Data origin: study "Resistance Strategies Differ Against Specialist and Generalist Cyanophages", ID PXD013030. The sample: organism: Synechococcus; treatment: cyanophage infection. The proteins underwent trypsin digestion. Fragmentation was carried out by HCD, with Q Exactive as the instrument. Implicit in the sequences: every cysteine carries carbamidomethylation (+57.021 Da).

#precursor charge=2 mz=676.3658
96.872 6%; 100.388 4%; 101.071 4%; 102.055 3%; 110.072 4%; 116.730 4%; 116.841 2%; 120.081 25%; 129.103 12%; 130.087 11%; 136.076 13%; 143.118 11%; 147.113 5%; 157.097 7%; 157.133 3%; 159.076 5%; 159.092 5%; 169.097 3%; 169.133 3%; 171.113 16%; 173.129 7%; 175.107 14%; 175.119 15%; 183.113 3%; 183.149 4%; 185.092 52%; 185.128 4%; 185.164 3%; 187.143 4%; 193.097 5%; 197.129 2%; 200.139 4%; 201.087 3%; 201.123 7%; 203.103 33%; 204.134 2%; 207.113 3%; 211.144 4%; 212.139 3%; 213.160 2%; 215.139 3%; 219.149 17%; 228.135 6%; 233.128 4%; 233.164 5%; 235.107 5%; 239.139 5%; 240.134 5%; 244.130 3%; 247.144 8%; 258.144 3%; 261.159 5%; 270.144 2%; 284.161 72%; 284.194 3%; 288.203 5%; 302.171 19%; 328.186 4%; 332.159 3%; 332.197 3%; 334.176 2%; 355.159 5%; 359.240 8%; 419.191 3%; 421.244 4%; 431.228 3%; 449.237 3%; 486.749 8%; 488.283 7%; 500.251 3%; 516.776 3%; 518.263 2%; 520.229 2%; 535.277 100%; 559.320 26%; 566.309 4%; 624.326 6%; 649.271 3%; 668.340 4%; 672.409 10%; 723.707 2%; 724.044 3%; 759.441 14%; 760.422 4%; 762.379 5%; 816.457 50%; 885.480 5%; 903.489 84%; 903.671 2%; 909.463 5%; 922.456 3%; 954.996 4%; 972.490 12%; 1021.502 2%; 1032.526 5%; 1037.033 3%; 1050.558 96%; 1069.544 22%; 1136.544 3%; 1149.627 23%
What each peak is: 102.055 -> imm(E) | 120.081 -> imm(F) | 157.133 -> int IA-CO | 173.129 -> int TV-CO | 175.107 -> a2+ | 175.119 -> y1+ | 183.113 -> int TV-H2O | 185.092 -> b2-H2O+ | 185.128 -> int IA | 201.087 -> int AE | 201.123 -> int TV | 203.103 -> b2+ | 207.113 -> int FS-CO | 219.149 -> int VF-CO | 235.107 -> int FS | 240.134 -> int GSI-H2O | 247.144 -> int VF | 258.144 -> int GSI | 284.161 -> b3-H2O+ | 288.203 -> y2+ | 302.171 -> b3+ | 334.176 -> int VFS | 359.240 -> y3+ | 421.244 -> a4+ | 431.228 -> b4-H2O+ | 449.237 -> b4+ | 488.283 -> y4+ | 516.776 -> y10-H2O++ | 518.263 -> b5-H2O+ | 559.320 -> y5+ | 566.309 -> y11-H2O++ | 672.409 -> y6+ | 759.441 -> y7+ | 816.457 -> y8+ | 885.480 -> y9-H2O+ | 903.489 -> y9+ | 1050.558 -> y10+ | 1149.627 -> y11+
First choice: TTVFSGSIAEAIR
Confidence: 0.99
Calculated monoisotopic mass: 1350.7143 Da
Precursor mass error: +2.0 ppm
Matched intensity: 62%
Cleavages seen: 11 of 12
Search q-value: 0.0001